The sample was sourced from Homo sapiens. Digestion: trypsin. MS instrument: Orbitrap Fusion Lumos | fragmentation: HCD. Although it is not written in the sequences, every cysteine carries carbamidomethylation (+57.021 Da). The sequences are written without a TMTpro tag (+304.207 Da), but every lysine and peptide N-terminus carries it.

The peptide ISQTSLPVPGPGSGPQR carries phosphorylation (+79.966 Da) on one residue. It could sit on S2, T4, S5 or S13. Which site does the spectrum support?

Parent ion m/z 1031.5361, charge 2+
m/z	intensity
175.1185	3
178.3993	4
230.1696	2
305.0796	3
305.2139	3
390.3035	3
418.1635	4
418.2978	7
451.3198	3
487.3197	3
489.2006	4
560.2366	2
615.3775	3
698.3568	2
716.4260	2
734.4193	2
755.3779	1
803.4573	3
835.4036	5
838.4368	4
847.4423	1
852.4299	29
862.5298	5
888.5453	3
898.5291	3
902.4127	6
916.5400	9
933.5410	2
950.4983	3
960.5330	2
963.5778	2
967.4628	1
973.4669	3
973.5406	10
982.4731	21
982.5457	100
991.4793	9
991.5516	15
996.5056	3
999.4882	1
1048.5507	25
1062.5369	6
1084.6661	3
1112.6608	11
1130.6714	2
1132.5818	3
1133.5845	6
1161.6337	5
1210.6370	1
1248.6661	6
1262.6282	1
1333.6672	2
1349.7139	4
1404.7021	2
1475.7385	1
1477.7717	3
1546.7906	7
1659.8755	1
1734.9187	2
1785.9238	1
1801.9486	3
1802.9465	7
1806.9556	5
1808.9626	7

The signal assigned to y14 at 1349.7139 and y15 at 1477.7717 is compatible with S2 and not with T4. The ions y13 at 1248.6661, y14 at 1349.7139 and y15 at 1477.7717 fit S2 and not S5. When tested against y9 at 852.4299, y11 at 1048.5507 and y13 at 1248.6661, the placement at S2 holds and the placement at S13 does not. Modification site S2, peptide IS(+79.97)QTSLPVPGPGSGPQR.

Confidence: firm, 99%
Peak assignments:
175.12	y1
698.36	y7
755.38	y8
852.43	y9
1048.55	y11
1161.63	y12
1248.67	y13
1349.71	y14
1477.77	y15
418.30	b1
1210.64	b8
835.40	y9-NH3
1546.79	y16-H3PO4
487.32	b2-H3PO4
615.38	b3-H3PO4
716.43	b4-H3PO4
803.46	b5-H3PO4
916.54	b6-H3PO4
996.51	b6-H2O
1112.66	b8-H3PO4
390.30	a1
982.55	precursor-H3PO4 2+
305.21	whole tag